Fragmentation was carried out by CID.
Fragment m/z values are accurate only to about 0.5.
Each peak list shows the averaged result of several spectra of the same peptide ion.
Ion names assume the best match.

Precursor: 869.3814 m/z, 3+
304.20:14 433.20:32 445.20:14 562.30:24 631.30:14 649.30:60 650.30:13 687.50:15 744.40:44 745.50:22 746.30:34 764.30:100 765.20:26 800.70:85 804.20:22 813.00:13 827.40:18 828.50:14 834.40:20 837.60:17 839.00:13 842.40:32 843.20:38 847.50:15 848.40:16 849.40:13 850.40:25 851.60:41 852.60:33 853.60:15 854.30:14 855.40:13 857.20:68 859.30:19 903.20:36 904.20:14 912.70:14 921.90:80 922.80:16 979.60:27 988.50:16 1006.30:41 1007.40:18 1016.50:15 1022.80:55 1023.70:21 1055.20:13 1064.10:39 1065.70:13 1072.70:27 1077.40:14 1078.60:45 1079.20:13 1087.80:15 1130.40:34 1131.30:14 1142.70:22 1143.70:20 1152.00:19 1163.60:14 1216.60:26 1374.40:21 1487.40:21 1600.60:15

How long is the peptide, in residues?
Residue count: 22.

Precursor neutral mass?
Neutral mass = 3 × (m/z − 1.00728) = 2605.122 Da.

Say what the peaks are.
y2 +ER 304.20, y3 +E 433.20, y4 +E 562.30, y5 +S 649.30, y6 +D 764.30, y8 +EL 1006.30, y18^2+ 1072.70, b7 804.20, b8 +V 903.20, b10 +NI 1130.40, b12 +DE 1374.40, b13^2+ +L 744.40, b14 +L 1600.60, b14^2+ 800.70, b16^2+ +EL 921.90, b17^2+ +D 979.60, b18^2+ +S 1022.80, b19^2+ +E 1087.80, b20^2+ +E 1152.00, b21^2+ +E 1216.60, y5-H2O 631.30, y7-H2O 859.30, y8-H2O 988.50, b4-H2O 445.20, b19-H2O^2+ 1078.60, y5 isotope 650.30, y6 isotope 765.20, b8 isotope 904.20, y8 isotope 1007.40, b10 isotope 1131.30

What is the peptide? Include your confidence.
EADM[Oxidation]PDEVNIDELLELDSEEER
Chance of being right: 0.99

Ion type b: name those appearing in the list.
b7, b8, b10, b12, b13, b14, b16, b17, b18, b19, b20 and b21.

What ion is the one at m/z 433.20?
Ion: y3. m/z: 433.20. Corresponds to the last 3 residues (EER), charge 1+.

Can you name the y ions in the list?
y2, y3, y4, y5, y6, y8 and y18.

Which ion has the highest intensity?
What appears at m/z 764.30 is y6, namely the last 6 residues (DSEEER), charge 1+.